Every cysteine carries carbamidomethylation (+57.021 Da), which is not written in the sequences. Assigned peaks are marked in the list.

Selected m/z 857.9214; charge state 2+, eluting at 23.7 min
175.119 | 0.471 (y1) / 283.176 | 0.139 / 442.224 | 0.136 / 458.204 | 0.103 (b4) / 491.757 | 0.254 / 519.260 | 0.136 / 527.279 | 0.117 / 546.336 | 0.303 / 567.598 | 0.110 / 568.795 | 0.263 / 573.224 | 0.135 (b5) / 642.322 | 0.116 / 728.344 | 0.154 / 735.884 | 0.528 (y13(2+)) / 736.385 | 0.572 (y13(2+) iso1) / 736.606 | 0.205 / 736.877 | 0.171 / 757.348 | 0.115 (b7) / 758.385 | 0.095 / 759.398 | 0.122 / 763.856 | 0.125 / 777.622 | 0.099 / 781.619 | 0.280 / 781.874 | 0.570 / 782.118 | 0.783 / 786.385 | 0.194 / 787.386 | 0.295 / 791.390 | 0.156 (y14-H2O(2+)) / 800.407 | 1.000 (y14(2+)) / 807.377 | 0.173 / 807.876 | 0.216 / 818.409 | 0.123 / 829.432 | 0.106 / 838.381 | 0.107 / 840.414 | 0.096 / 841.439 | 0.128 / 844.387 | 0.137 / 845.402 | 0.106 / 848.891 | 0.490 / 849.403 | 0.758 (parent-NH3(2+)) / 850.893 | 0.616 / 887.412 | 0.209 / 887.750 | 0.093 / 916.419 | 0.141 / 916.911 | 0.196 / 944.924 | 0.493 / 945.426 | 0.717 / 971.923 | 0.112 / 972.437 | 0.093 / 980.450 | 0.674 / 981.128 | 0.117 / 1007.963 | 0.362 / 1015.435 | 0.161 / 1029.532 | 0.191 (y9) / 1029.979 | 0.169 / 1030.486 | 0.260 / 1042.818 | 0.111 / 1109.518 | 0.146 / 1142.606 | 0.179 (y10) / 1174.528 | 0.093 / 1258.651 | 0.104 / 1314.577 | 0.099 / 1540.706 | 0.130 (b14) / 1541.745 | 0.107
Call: N(+0.98)EGRDLAQEGNEIIR
Estimated probability: 0.99
Theoretical neutral mass: 1713.8282 Da | Precursor error: +0.0 ppm | Share of listed intensity explained: 28% | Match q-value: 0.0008

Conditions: Sample organism: Nicotiana benthamiana. Recorded for this sample: material: leaf; treatment: vehicle (DMSO). Protease used: trypsin. MS/MS on Q Exactive, fragmentation by HCD.